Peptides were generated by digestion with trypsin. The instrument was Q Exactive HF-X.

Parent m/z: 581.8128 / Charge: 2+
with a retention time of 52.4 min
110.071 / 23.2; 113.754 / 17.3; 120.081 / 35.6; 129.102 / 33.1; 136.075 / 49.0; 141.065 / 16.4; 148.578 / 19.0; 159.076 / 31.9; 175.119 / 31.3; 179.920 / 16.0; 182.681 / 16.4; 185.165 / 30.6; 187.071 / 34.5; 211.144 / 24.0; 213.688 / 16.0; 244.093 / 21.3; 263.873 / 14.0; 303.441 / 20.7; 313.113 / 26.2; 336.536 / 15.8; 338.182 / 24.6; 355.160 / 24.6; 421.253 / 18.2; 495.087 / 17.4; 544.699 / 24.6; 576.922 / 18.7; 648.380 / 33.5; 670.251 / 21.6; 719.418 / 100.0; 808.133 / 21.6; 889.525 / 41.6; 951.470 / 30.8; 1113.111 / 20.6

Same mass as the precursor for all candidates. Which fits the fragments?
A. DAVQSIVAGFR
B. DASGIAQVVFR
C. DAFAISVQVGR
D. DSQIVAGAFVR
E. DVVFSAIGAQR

B, DASGIAQVVFR. Matched b and y ions: 2 for A, 6 for B, 2 for C, 3 for D and 1 for E.

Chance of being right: 99%
Annotated peaks:
120.081	Imm-F
159.076	a2
175.119	y1
187.071	b2
313.113	b4-H2O
421.253	y3
648.380	y5
719.418	y6
889.525	y8